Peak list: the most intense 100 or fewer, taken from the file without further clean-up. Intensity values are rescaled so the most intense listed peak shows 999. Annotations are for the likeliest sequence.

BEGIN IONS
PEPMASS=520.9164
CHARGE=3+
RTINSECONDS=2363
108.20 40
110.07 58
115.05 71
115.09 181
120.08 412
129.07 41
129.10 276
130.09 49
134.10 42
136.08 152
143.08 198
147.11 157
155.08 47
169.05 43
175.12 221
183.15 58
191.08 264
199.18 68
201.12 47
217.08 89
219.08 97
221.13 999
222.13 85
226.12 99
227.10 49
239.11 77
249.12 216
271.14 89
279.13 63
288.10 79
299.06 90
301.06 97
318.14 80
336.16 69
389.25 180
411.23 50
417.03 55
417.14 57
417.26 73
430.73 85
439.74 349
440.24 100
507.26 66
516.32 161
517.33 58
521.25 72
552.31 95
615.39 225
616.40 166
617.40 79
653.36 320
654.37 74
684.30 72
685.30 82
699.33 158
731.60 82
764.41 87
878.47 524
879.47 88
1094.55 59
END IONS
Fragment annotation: 147.11 is y1+, 389.25 is y2+, 552.31 is y3+, 653.36 is y4+, 878.47 is y6+, 439.74 is y6++, 1094.55 is y8+, 249.12 is b2+, 336.16 is b3+, 129.10 is y1-H2O+, 130.09 is y1-NH3+, 764.41 is y5-NH3+, 430.73 is y6-H2O++, 318.14 is b3-H2O+, 221.13 is a2+, 191.08 is internal SM-CO, 217.08 is internal SE, 219.08 is internal SM, 226.12 is internal PQ, 227.10 is internal EP, 507.26 is internal TYK[GG], 120.08 is immonium F, 136.08 is immonium Y, 222.13 is a2+ 13C, 440.24 is y6++ 13C, 654.37 is y4+ 13C, 879.47 is y6+ 13C
Hits:
1. TFSMSEPQTYK[GG]K 99%
Modifications: a diglycine remnant of ubiquitin on K11
Monoisotopic mass: 1559.7290 Da
Mass error: -1.0 ppm
Intensity explained: 63%
Backbone bonds with an ion: 8 of 11
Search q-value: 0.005
Source protein: Sodium/potassium-transporting ATPase subunit beta-3 (Atp1b3, P97370)
Position in protein: 94-105
Cleavage: one end was not made by the enzyme
Order taken from the database: T1-F2, S5-E6, P7-Q8

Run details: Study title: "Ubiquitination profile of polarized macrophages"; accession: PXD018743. The origin of the sample is Mus musculus. The proteins were cleaved with trypsin. Instrument used: Q Exactive. Fragmentation used: HCD.